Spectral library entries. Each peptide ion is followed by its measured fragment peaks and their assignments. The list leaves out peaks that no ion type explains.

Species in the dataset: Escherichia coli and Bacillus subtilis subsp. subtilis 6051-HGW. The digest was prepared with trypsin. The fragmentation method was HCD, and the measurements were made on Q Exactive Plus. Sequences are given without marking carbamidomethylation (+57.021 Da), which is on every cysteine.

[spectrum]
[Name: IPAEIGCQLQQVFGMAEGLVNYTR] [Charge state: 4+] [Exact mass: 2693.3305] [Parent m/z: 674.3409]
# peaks
201.087|114 [int(AE)] 214.118|35 [int(VN)] 257.124|112 [int(QQ)] 258.108|84 [int(AEG)] 276.166|136 [y2] 304.164|50 [int(VFG)] 326.674|40 [y5²⁺] 370.211|39 [int(QLQ)] 389.151|42 [int(GMAE)] 411.221|158 [b4]
439.231|189 [y3] 524.308|119 [b5] 553.272|1000 [y4] 581.333|52 [b6] 652.340|820 [y5] 741.362|90 [b7] 765.427|135 [y6] 805.410|33 [y7-NH3] 822.446|447 [y7] 869.419|510 [b8]
951.498|187 [y8] 982.500|218 [b9] 1022.520|155 [y9] 1110.562|104 [b10] 1210.595|104 [y11] 1238.621|122 [b11] 1337.682|97 [b12] 1357.655|119 [y12]
Assignment confidence: 98%